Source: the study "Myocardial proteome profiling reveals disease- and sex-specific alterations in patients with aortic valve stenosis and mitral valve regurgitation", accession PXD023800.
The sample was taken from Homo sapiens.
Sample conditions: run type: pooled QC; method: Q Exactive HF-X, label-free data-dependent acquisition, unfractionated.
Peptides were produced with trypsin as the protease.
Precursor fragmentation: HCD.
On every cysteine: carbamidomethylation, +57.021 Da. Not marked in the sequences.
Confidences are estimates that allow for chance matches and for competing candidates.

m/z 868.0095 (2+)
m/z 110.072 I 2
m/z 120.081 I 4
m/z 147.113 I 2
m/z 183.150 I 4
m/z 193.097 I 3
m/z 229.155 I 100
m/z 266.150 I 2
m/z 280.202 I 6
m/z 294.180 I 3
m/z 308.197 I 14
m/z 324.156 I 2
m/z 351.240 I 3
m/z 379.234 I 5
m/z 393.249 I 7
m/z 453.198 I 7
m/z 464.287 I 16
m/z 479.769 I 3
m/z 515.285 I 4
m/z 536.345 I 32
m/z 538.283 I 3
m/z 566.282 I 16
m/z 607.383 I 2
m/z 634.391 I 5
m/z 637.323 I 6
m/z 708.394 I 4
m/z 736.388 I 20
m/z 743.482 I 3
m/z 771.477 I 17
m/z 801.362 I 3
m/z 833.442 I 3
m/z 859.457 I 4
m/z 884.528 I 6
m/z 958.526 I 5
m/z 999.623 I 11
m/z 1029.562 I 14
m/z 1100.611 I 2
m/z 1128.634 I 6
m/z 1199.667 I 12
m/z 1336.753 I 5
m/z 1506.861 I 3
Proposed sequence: AVPPEEIPPVVAPPIPL, good, 90%
Modifications: none
Formula: C84H135N17O22
Theoretical neutral mass: 1733.9968 Da
Share of listed intensity explained: 76%
Taxon: Homo sapiens
Stretches of unproven order: A1-I7, P9-V10, P13-I15, P16-L17
What each peak is: 229.155 is y(2), 536.345 is y(5), 607.383 is y(6), 999.623 is y(10), 736.388 is b(7), 833.442 is b(8), 1029.562 is b(10), 1128.634 is b(11), 1199.667 is b(12), 1506.861 is b(15), 708.394 is a(7), 266.150 is int(APP), 294.180 is int(VPP), 308.197 is int(IPP), 324.156 is int(PPE), 379.234 is int(APPI), 393.249 is int(PPVV), 453.198 is int(PPEE), 464.287 is int(PPVVA), 566.282 is int(PPEEI)